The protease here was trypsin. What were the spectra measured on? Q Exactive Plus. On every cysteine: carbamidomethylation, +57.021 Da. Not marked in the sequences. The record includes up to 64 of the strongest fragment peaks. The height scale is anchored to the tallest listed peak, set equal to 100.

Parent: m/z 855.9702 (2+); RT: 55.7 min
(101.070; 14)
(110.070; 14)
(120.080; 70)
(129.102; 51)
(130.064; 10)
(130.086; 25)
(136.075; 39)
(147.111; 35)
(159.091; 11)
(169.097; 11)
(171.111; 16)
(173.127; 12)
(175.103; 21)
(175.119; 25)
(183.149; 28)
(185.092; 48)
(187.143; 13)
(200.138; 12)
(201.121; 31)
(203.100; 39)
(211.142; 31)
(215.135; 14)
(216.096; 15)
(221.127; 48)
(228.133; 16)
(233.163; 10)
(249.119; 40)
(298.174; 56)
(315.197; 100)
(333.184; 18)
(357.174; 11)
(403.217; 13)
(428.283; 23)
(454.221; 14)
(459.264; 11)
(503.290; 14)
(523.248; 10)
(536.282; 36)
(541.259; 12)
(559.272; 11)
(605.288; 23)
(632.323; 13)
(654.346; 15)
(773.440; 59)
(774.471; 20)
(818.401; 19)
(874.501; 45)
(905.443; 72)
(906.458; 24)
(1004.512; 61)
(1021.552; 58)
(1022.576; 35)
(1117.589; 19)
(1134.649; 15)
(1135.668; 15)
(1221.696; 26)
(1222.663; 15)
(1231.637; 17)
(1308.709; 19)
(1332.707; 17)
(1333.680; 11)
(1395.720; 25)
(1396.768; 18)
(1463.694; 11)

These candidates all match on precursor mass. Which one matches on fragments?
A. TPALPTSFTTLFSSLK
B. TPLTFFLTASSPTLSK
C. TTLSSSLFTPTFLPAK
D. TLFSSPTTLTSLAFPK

TTLSSSLFTPTFLPAK, candidate C.

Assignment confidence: 0.99
Ions assigned: y1 (147.111) | y3 (315.197) | y4 (428.283) | y7 (773.440) | y8 (874.501) | y9 (1021.552) | y10 (1134.649) | y11 (1221.696) | y12 (1308.709) | y13 (1395.720) | b2 (203.100) | b4 (403.217) | y1-H2O (129.102) | y1-NH3 (130.086) | y2-H2O (200.138) | y2-NH3 (201.121) | b2-H2O (185.092) | b3-H2O (298.174) | b6-H2O (559.272) | a2 (175.103) | immonium F (120.080)
Likely interfering peptide: TFMTNLVSWEAVSAR, charge 2, m/z 856.43; its peaks: y1 (175.119) | b2 (249.119) | y3 (333.184) | y5 (503.290) | y8 (905.443) | y9 (1004.512) | y10 (1117.589) | y11 (1231.637)